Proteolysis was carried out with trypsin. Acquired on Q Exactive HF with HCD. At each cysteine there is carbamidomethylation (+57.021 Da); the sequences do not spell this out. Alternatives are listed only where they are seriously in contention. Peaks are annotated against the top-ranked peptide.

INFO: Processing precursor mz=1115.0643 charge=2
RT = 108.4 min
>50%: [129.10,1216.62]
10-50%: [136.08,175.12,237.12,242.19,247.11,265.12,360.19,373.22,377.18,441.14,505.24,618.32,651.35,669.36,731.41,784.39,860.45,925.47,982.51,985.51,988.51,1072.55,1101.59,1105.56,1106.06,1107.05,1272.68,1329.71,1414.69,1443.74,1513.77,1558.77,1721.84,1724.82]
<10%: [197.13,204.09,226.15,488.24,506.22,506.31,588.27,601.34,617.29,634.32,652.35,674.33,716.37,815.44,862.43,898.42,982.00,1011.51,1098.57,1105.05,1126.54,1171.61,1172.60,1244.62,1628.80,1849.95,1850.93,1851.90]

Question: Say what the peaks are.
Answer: 175.12 (y1 +R) | 373.22 (y3 +PT) | 674.33 (y5 +WD) | 985.51 (y8 +PTI) | 1072.55 (y9 +S) | 1171.61 (y10 +V) | 1414.69 (y12 +NE) | 1513.77 (y13 +V) | 1628.80 (y14 +D) | 226.15 (b2 +KP) | 488.24 (b4 +DF) | 601.34 (b5 +L) | 716.37 (b6 +D) | 815.44 (b7 +V) | 1244.62 (b11) | 1724.82 (y15-NH3) | 862.43 (b15-H2O++) | 1216.62 (a11) | 1106.06 (p-H2O++) | 588.27 (internal PDFLD)

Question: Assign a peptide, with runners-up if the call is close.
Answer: KPDFLDVNEVSPTIWDPTR [confident, 99%]

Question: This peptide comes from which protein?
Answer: GDP-Man:Man(3)GlcNAc(2)-PP-Dol alpha-1,2-mannosyltransferase (GEV33_013548, A0A8J6L7W3), residues 1091 to 1109.

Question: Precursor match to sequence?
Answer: The computed m/z is 1115.0630; the error is therefore +1.2 ppm.

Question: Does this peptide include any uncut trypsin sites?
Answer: No, none.